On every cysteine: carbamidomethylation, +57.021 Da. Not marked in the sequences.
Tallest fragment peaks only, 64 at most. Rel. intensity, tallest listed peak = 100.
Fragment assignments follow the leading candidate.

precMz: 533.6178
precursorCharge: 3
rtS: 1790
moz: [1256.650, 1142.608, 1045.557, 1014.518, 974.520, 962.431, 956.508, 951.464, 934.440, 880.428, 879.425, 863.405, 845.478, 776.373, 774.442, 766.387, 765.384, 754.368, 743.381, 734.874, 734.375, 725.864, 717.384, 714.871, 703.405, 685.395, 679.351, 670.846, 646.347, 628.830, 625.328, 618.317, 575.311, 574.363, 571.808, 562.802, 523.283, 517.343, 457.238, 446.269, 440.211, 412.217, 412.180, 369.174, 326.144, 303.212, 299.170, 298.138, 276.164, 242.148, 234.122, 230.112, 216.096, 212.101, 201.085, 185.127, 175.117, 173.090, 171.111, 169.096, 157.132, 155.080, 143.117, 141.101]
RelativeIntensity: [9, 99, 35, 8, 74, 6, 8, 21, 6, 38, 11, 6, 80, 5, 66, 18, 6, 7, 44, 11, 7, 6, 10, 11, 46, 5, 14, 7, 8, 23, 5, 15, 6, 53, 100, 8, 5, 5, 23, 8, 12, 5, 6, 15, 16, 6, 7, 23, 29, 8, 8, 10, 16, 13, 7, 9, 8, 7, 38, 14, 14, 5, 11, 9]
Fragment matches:
- y2 +RK, 303.212
- y4 +TI, 517.343
- y5 +G, 574.363
- y6 +E, 703.405
- y7 +A, 774.442
- y8 +A, 845.478
- y9 +E, 974.520
- y10 +A, 1045.557
- y10²⁺, 523.283
- y11 +P, 1142.608
- y11²⁺, 571.808
- y12 +N, 1256.650
- y12²⁺, 628.830
- y13²⁺ +T, 679.351
- y14²⁺ +A, 714.871
- y15²⁺ +G, 743.381
- b2 +IG, 171.111
- b3 +A, 242.148
- b5 +TN, 457.238
- b7 +PA, 625.328
- b8 +E, 754.368
- y6-H2O, 685.395
- y9-H2O, 956.508
- y11-H2O²⁺, 562.802
- y15-H2O²⁺, 734.375
- y15-NH3²⁺, 734.874
- b5-NH3, 440.211
- a2, 143.117
- internal PA-CO, 141.101
- internal AT-H2O, 155.080
- internal PA, 169.096
- internal AT, 173.090
- internal AE, 201.085
- internal NP, 212.101
- internal TN, 216.096
- internal GAT, 230.112
- internal PAE, 298.138
- internal PAEA, 369.174
- internal NPAE, 412.180
ID: IGATNPAEAAEGTIRK (confidence 99%)
PTMs: none
Theoretical neutral mass: 1597.8424 Da
Error: -6.8 ppm
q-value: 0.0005
Precursor neutral mass: 1597.832 Da
Peptide ends: one end was not made by the enzyme
Order taken from the database: T13-I14, R15-K16

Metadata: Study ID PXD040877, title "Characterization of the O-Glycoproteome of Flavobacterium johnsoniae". The sample comes from Flavobacterium johnsoniae UW101. The sample: strain: UW101; material: soluble fraction; extract: SDS-PAGE gel bands, trypsin digest. The proteins had been digested by trypsin. What were the spectra measured on? Orbitrap Fusion Lumos.